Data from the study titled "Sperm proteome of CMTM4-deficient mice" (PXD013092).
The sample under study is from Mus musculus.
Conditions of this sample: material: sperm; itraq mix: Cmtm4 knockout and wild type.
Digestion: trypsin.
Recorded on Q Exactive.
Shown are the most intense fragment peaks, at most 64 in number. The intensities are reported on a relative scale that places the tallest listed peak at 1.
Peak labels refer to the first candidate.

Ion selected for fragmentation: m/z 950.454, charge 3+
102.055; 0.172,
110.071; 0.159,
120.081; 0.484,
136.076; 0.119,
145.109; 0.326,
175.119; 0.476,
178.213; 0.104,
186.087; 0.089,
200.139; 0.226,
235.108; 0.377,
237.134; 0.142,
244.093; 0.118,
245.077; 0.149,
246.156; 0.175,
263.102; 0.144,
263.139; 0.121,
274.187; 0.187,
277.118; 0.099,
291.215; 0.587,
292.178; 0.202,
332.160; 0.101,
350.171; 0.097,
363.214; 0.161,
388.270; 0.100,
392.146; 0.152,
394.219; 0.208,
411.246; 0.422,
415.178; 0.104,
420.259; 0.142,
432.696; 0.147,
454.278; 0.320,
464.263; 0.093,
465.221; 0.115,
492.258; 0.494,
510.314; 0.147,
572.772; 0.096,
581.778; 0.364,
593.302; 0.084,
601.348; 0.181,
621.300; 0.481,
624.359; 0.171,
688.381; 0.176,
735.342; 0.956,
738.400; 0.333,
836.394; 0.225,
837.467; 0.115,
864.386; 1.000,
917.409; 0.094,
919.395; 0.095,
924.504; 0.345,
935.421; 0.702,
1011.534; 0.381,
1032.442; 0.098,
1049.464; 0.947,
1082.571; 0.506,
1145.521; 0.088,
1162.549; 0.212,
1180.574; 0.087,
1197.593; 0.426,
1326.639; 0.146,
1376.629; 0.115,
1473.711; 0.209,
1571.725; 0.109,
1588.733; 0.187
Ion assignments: 102.055 (immonium E) | 110.071 (immonium H) | 120.081 (immonium F) | 145.109 (whole tag) | 175.119 (y1) | 186.087 (int AN) | 235.108 (int DF-CO) | 237.134 (int VH) | 244.093 (int EN) | 245.077 (int ED) | 263.102 (int DF) | 274.187 (y2) | 277.118 (int FE) | 292.178 (b1) | 363.214 (b2) | 392.146 (int DFE) | 394.219 (y3-NH3) | 411.246 (y3) | 464.263 (a3) | 465.221 (int NNVH) | 492.258 (b3) | 510.314 (y4) | 593.302 (a4) | 621.300 (b4) | 624.359 (y5) | 735.342 (b5) | 738.400 (y6) | 836.394 (a6) | 837.467 (y7) | 864.386 (b6) | 917.409 (b7-H2O) | 924.504 (y8) | 935.421 (b7) | 1011.534 (y9) | 1032.442 (b8-NH3) | 1049.464 (b8) | 1082.571 (y10) | 1145.521 (b9-NH3) | 1162.549 (b9) | 1180.574 (y11-NH3) | 1197.593 (y11) | 1326.639 (y12) | 1473.711 (y13) | 1588.733 (y14)
Suggested sequence: [+144.1021]-FAEENEANLVDFEDASSVNNVHVR (99%)
Modified residues: an iTRAQ 4-plex tag on the N-terminus; Chemical formula: C119[13C]3H185N34[15N]O44; Intensity explained: 78%; Bonds covered: 23 of 23; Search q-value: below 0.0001; Protein's organism: Mus musculus; Observed mass: 2848.340 Da